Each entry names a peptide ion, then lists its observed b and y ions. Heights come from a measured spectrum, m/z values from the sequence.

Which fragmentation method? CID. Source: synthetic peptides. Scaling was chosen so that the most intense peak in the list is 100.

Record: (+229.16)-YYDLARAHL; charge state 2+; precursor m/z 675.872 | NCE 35
1. mz:269.161 ab:5 = y2
2. mz:340.198 ab:4 = y3
3. mz:393.234 ab:26 = b1
4. mz:479.759 ab:1 = y8^2
5. mz:496.299 ab:3 = y4
6. mz:506.277 ab:29 = b6^2
7. mz:541.795 ab:10 = b7^2
8. mz:556.297 ab:23 = b2
9. mz:567.336 ab:13 = y5
10. mz:610.325 ab:65 = b8^2
11. mz:671.324 ab:8 = b3
12. mz:680.420 ab:100 = y6
13. mz:784.408 ab:9 = b4
14. mz:795.447 ab:9 = y7
15. mz:855.445 ab:9 = b5
16. mz:958.510 ab:21 = y8
17. mz:1011.546 ab:6 = b6
18. mz:1082.583 ab:3 = b7

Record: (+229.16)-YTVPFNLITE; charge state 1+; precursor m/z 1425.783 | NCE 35
1. mz:494.281 ab:16 = b2
2. mz:593.350 ab:58 = b3
3. mz:690.402 ab:1 = b4
4. mz:833.440 ab:16 = y7
5. mz:837.471 ab:11 = b5
6. mz:932.509 ab:3 = y8
7. mz:951.514 ab:28 = b6
8. mz:1033.556 ab:2 = y9
9. mz:1064.598 ab:70 = b7
10. mz:1177.682 ab:100 = b8
11. mz:1278.729 ab:44 = b9

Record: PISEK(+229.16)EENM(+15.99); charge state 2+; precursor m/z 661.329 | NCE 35
1. mz:211.144 ab:4 = b2
2. mz:280.096 ab:18 = y2
3. mz:298.176 ab:5 = b3
4. mz:392.742 ab:8 = b5^2
5. mz:409.139 ab:7 = y3
6. mz:427.219 ab:5 = b4
7. mz:448.223 ab:3 = y5^2
8. mz:457.263 ab:7 = b6^2
9. mz:512.745 ab:4 = y6^2
10. mz:521.785 ab:13 = b7^2
11. mz:538.181 ab:5 = y4
12. mz:556.261 ab:33 = y7^2
13. mz:578.806 ab:100 = b8^2
14. mz:612.803 ab:13 = y8^2
15. mz:784.477 ab:24 = b5
16. mz:895.439 ab:13 = y5
17. mz:913.519 ab:21 = b6
18. mz:1024.482 ab:9 = y6
19. mz:1042.562 ab:44 = b7
20. mz:1111.514 ab:36 = y7
21. mz:1156.605 ab:13 = b8

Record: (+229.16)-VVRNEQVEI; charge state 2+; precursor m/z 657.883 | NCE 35
1. mz:329.239 ab:4 = b1
2. mz:349.729 ab:2 = b4^2
3. mz:414.250 ab:14 = b5^2
4. mz:428.307 ab:4 = b2
5. mz:478.280 ab:22 = b6^2
6. mz:488.271 ab:2 = y4
7. mz:493.767 ab:1 = y8^2
8. mz:527.814 ab:19 = b7^2
9. mz:584.408 ab:4 = b3
10. mz:592.335 ab:100 = b8^2
11. mz:617.314 ab:3 = y5
12. mz:698.451 ab:1 = b4
13. mz:827.494 ab:4 = b5
14. mz:887.458 ab:2 = y7
15. mz:955.552 ab:5 = b6
16. mz:986.527 ab:7 = y8
17. mz:1054.621 ab:6 = b7
18. mz:1183.663 ab:2 = b8

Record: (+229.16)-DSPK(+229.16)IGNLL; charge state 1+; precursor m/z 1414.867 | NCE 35
1. mz:886.540 ab:33 = b4
2. mz:983.645 ab:31 = y7
3. mz:999.624 ab:30 = b5
4. mz:1056.645 ab:9 = b6
5. mz:1070.677 ab:100 = y8
6. mz:1170.688 ab:32 = b7
7. mz:1283.772 ab:39 = b8

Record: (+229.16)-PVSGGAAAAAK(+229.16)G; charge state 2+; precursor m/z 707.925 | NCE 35
1. mz:327.223 ab:1 = b1
2. mz:426.291 ab:28 = b2
3. mz:433.297 ab:18 = y2
4. mz:495.283 ab:3 = y10^2
5. mz:504.334 ab:21 = y3
6. mz:513.323 ab:23 = b3
7. mz:544.817 ab:1 = y11^2
8. mz:570.345 ab:13 = b4
9. mz:575.371 ab:26 = y4
10. mz:627.366 ab:15 = b5
11. mz:646.409 ab:23 = y5
12. mz:670.409 ab:100 = b11^2
13. mz:698.403 ab:23 = b6
14. mz:717.446 ab:16 = y6
15. mz:769.441 ab:24 = b7
16. mz:788.483 ab:10 = y7
17. mz:840.478 ab:21 = b8
18. mz:845.504 ab:14 = y8
19. mz:902.526 ab:32 = y9
20. mz:911.515 ab:20 = b9
21. mz:982.552 ab:15 = b10
22. mz:989.558 ab:47 = y10
23. mz:1088.626 ab:8 = y11

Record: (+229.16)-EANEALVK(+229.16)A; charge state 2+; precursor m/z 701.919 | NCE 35
1. mz:359.213 ab:21 = b1
2. mz:430.250 ab:11 = b2
3. mz:447.313 ab:35 = y2
4. mz:544.293 ab:14 = b3
5. mz:546.381 ab:26 = y3
6. mz:657.395 ab:100 = b8^2
7. mz:659.465 ab:20 = y4
8. mz:673.335 ab:33 = b4
9. mz:730.502 ab:30 = y5
10. mz:744.373 ab:26 = b5
11. mz:857.457 ab:35 = b6
12. mz:859.545 ab:11 = y6
13. mz:956.525 ab:34 = b7
14. mz:973.588 ab:21 = y7
15. mz:1044.625 ab:23 = y8

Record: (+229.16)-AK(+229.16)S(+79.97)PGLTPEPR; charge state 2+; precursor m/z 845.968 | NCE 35
1. mz:272.172 ab:22 = y2
2. mz:301.207 ab:2 = b1
3. mz:401.214 ab:1 = y3
4. mz:433.740 ab:4 = y8^2
5. mz:490.273 ab:2 = b5^2
6. mz:498.267 ab:31 = y4
7. mz:546.815 ab:4 = b6^2
8. mz:599.315 ab:27 = y5
9. mz:645.865 ab:2 = b8^2
10. mz:658.465 ab:27 = b2
11. mz:695.868 ab:4 = y10^2
12. mz:710.386 ab:2 = b9^2
13. mz:712.399 ab:5 = y6
14. mz:758.912 ab:10 = b10^2
15. mz:769.420 ab:8 = y7
16. mz:825.464 ab:14 = b3
17. mz:866.473 ab:100 = y8
18. mz:979.538 ab:2 = b5
19. mz:1033.471 ab:12 = y9
20. mz:1092.622 ab:18 = b6
21. mz:1193.670 ab:4 = b7
22. mz:1419.765 ab:19 = b9
23. mz:1516.818 ab:2 = b10